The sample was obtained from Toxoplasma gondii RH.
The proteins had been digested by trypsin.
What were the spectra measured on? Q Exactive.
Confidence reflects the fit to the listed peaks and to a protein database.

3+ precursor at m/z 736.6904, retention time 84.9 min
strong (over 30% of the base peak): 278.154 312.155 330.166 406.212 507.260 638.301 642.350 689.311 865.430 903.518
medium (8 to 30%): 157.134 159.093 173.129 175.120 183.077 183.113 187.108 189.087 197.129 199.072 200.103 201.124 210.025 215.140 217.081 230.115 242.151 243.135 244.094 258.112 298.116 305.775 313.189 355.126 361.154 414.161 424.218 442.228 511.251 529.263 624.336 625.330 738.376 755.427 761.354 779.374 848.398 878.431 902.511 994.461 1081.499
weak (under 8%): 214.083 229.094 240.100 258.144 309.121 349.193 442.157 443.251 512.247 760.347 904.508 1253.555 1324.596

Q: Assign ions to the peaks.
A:
y6+: 638.30
y4+: 406.21
y5+: 507.26
b3-H2O+: 312.16
b3+: 330.17
b6+: 642.35
y8+: 865.43
y2+: 278.15
SE internal: 217.08
y8-NH3+: 848.40
EI internal: 243.14
b2-H2O+: 183.11
IQA internal: 313.19
IQ internal: 242.15
y10+: 1081.50
SE-H2O internal: 199.07
a2+: 173.13
QA internal: 200.10
EI-CO internal: 215.14
b7+: 755.43
EIQA internal: 442.23
y9+: 994.46
MTGA internal: 361.15
y8-H2O++: 424.22
TGA internal: 230.12
AGD internal: 244.09
SE-CO internal: 189.09
b6-H2O+: 624.34
b2+: 201.12
y13+: 1324.60
y12+: 1253.56
b4+: 443.25
y3+: 349.19

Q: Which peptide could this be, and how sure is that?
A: LSEIQAIEAGDSEQVMTGAMK (99%)

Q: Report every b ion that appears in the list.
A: b2, b3, b4, b6 and b7.

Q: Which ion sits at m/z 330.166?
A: The peak at m/z 330.166 is the ion b3+, which here means the first 3 residues (LSE), charge 1+.

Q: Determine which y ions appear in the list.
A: y2, y3, y4, y5, y6, y8, y9, y10, y12 and y13.

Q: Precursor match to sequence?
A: Calculated m/z 736.6889 implies an error of +2.0 ppm.